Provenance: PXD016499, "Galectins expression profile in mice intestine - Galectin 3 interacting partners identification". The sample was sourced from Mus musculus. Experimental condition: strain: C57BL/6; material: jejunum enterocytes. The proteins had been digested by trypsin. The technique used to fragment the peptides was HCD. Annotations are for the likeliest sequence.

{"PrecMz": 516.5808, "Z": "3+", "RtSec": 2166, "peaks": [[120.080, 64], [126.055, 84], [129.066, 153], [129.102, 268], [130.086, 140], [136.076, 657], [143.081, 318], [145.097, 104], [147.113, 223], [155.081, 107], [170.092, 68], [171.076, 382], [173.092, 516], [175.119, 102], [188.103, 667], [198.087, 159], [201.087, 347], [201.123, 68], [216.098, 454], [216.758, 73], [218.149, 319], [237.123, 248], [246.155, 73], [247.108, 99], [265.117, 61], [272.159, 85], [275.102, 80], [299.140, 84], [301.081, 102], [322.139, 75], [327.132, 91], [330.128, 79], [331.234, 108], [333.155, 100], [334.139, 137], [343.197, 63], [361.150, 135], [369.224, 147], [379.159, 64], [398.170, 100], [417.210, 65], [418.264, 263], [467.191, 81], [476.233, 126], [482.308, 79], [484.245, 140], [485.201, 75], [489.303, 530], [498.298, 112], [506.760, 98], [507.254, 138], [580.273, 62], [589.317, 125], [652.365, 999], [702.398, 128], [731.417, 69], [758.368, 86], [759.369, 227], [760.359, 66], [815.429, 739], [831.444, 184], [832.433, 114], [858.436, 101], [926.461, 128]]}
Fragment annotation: 175.119 y1+ +R, 201.087 b2+ +AE, 173.092 a2+, 136.076 imm Y
Rank 1: AEAEQSILYAHC[Carbamidomethyl]R
Confidence: 60%
Observed mass: 1546.721 Da